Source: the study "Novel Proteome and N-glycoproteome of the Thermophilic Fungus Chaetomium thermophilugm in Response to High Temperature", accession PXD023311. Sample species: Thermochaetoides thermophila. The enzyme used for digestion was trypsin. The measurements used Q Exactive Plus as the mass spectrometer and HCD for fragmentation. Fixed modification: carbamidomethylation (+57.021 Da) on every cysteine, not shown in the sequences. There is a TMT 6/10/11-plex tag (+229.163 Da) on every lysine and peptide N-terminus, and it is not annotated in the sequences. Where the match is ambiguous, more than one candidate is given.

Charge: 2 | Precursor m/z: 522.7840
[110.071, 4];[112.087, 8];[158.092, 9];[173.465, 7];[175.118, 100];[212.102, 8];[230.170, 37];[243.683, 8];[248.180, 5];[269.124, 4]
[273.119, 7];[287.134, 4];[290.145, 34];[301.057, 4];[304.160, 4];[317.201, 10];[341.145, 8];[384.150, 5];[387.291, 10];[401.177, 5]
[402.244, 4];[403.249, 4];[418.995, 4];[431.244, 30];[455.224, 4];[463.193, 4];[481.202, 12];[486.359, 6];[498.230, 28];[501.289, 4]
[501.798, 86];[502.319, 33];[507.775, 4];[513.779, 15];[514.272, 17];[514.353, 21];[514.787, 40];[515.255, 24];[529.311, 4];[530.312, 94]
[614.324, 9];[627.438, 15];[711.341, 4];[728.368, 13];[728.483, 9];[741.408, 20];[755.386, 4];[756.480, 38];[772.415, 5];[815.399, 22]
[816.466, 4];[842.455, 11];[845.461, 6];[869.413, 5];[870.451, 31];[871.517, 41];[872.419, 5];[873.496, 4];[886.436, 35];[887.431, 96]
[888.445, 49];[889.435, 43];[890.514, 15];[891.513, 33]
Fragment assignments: y(1) +R at 175.118, y(2) +E at 304.160, y(4) +PN at 515.255, y(5) +V at 614.324, y(6) +N at 728.368, b(1) +S at 317.201, b(2) +N at 431.244, b(3) +V at 530.312, b(5) +PN at 741.408, b(6) +E at 870.451, y(1)-NH3 at 158.092, y(2)-NH3 at 287.134, y(3)-NH3 at 401.177, y(4)-NH3 at 498.230, y(6)-NH3 at 711.341, a(2) at 403.249, a(3) at 502.319, a(6) at 842.455, parent-H2O^2 at 513.779, parent-NH3^2 at 514.272, int(PNE) at 341.145, immonium R-NH3 at 112.087, tag ion at 230.170
Hits:
#1 SNVPNER, 98%
Modifications: only the fixed ones
Chemical formula: C40[13C]4H74N13[15N]O15
Theoretical neutral mass: 1043.5563 Da
Intensity explained: 42%
Backbone bonds with an ion: 5 of 6
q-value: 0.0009
Protein: Threonine dehydratase (CTHT_0048140, G0SAX5)
Residues: 496-502
Organism: Chaetomium thermophilum
Observed mass: 1043.553 Da
Residues the ladder does not order: P4-N5